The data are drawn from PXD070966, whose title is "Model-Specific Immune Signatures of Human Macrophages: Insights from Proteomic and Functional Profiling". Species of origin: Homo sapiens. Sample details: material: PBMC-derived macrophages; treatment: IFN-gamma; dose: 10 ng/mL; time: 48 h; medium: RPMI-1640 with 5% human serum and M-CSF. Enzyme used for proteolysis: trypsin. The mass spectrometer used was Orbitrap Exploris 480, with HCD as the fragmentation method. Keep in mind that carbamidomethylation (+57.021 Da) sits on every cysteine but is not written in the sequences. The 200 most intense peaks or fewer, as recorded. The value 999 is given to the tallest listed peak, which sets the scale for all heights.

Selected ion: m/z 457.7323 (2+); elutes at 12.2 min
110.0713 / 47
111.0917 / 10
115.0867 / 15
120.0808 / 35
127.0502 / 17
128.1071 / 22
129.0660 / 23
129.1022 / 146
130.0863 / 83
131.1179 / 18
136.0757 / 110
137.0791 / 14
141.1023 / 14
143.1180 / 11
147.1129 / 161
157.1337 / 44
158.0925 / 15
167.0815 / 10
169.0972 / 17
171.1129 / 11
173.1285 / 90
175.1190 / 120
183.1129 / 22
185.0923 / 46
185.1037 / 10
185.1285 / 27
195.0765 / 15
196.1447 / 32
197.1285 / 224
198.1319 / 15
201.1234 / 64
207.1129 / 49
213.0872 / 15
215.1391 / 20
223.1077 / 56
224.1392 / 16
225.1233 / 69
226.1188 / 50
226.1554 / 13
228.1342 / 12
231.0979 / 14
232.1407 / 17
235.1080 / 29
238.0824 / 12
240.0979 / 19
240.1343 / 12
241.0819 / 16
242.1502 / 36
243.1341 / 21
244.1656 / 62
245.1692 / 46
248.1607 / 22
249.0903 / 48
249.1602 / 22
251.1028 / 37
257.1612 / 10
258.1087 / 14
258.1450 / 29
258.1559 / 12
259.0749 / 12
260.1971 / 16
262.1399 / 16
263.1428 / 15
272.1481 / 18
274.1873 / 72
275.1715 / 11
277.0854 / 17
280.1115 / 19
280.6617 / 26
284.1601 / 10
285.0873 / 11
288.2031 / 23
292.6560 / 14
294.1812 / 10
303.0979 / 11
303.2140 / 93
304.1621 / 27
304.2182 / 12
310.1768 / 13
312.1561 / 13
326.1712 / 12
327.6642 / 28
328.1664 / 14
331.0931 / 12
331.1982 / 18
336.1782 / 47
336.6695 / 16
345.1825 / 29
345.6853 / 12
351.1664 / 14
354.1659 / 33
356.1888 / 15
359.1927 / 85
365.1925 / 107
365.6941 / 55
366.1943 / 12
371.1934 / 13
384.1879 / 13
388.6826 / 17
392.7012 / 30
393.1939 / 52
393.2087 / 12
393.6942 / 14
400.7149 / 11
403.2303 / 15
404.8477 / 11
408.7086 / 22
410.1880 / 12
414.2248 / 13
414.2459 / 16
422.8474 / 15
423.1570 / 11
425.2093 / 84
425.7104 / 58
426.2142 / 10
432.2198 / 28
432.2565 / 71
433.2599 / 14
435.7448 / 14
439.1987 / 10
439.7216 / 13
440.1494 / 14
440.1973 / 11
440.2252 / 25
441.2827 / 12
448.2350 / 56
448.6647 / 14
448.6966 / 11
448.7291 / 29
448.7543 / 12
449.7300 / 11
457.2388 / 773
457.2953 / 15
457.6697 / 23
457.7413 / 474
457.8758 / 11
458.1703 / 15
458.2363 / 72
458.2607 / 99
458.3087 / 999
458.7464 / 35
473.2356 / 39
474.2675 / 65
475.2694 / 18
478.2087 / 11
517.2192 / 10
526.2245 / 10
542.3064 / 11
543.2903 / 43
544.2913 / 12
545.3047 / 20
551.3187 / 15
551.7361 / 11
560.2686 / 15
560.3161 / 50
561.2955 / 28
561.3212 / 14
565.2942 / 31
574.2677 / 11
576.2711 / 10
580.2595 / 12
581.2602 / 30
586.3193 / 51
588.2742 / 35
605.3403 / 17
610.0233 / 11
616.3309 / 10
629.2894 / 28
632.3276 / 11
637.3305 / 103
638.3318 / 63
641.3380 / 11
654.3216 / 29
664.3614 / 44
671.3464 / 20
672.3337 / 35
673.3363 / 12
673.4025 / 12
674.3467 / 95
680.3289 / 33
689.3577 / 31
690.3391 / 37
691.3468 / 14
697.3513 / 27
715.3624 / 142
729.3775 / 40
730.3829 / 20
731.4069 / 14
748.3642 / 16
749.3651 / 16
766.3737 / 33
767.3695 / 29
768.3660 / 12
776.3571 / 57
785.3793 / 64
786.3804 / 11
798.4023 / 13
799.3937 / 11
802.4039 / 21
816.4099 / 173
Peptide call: [Gln->pyro-Glu]-QLEEEKR
Est. probability: 98%
Chemical formula: C38H63N11O15
Matched intensity: 12%
Backbone bonds with an ion: 5 of 6
Measured neutral mass: 913.450 Da
Residues whose order the peaks leave open: Q1-L2
What each peak is: 158.0925 is y1-NH3, 175.1190 is y1, 197.1285 is a2, 198.1319 is a2 iso1, 207.1129 is b2-H2O, 225.1233 is b2, 272.1481 is y4-H2O++, 303.2140 is y2, 304.2182 is y2 iso1, 326.1712 is a3, 336.6695 is y5-H2O++, 354.1659 is b3, 393.2087 is y6-H2O++, 414.2459 is y3-H2O, 432.2565 is y3, 433.2599 is y3 iso1, 448.7291 is prec-H2O++, 543.2903 is y4-H2O, 544.2913 is y4-H2O iso1, 561.2955 is y4, 672.3337 is y5-H2O, 673.3363 is y5-H2O iso1, 690.3391 is y5, 691.3468 is y5 iso1